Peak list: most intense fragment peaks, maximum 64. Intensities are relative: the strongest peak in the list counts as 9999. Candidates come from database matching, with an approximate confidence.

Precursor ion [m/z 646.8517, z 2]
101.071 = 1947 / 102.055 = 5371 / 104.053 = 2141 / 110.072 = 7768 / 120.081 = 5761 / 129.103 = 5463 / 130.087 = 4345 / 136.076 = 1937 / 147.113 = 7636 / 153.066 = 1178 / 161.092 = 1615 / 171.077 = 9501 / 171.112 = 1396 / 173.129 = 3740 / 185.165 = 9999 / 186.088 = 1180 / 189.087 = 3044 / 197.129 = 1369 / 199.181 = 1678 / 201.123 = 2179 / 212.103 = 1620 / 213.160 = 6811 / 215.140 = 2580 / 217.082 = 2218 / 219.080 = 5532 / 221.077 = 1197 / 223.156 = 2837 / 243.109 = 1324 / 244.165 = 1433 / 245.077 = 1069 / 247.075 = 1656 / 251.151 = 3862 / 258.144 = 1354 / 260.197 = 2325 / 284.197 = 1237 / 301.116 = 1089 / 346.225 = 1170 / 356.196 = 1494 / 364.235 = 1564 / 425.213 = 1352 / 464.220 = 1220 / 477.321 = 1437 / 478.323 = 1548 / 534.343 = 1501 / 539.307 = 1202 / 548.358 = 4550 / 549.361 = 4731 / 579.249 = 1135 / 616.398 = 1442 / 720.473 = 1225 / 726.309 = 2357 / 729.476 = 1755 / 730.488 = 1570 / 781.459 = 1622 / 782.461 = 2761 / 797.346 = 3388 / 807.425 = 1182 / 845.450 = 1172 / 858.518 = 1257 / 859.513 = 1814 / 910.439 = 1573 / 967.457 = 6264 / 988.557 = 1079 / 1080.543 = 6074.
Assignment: VIIGLAFDCVDK
Conf.: 0.99
Mods: none
Monoisotopic mass: 1291.6846 Da
Mass error: +3.3 ppm
Share of listed intensity explained: 36%
Bond coverage: 8 of 11
From protein: Nidogen-1 (Nid1, P10493)
Residues: 977-988
Measured neutral mass: 1291.689 Da
Order not fixed by the main ion series: V1-I2, C9-D11
Fragment assignments: 147.113 y1+ | 464.220 y4+ | 579.249 y5+ | 726.309 y6+ | 797.346 y7+ | 910.439 y8+ | 967.457 y9+ | 1080.543 y10+ | 213.160 b2+ | 129.103 y1-H2O+ | 130.087 y1-NH3+ | 185.165 a2+ | 284.197 internal-IIG | 120.081 imm F

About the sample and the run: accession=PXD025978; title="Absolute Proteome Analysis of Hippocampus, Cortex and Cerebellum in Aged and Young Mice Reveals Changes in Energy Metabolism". Species sampled: Mus musculus. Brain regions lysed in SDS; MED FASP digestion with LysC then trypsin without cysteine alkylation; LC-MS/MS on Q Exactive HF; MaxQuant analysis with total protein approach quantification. Recorded for this sample: strain: C57BL/10J; extract: SDS lysate, MED FASP LysC and trypsin digest. Proteolytic enzyme: trypsin. Note that the data were acquired on Q Exactive HF with HCD fragmentation.